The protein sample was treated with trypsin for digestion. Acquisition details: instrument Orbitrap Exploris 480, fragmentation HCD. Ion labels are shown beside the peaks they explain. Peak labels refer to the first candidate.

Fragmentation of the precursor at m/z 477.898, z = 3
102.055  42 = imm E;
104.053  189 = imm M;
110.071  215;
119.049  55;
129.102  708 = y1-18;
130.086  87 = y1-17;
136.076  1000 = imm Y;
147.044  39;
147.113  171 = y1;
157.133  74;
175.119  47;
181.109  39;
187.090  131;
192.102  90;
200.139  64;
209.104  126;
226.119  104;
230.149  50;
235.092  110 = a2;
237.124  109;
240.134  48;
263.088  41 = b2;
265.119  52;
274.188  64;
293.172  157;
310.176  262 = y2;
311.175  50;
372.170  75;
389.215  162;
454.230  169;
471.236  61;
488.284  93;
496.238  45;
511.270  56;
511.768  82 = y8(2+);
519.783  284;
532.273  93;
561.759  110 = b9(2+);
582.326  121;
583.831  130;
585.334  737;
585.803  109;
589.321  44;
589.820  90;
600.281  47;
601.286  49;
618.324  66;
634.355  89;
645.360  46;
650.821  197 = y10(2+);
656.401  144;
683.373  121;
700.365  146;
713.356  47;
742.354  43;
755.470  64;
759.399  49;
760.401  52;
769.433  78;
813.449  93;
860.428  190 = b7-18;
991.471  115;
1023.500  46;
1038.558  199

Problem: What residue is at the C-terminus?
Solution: Lysine (K)

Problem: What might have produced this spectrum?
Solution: MMFKRPSEDYK
How sure: secure
Probably co-isolated: HAYVEKPLAHNIEEVR, 4+, precursor 477.01. Ions: 175.119 (y1) | 209.104 (b2) | 274.188 (y2) | 372.170 (b3) | 471.236 (b4) | 532.273 (y4) | 600.281 (b5) | 645.360 (y5) | 759.399 (y6)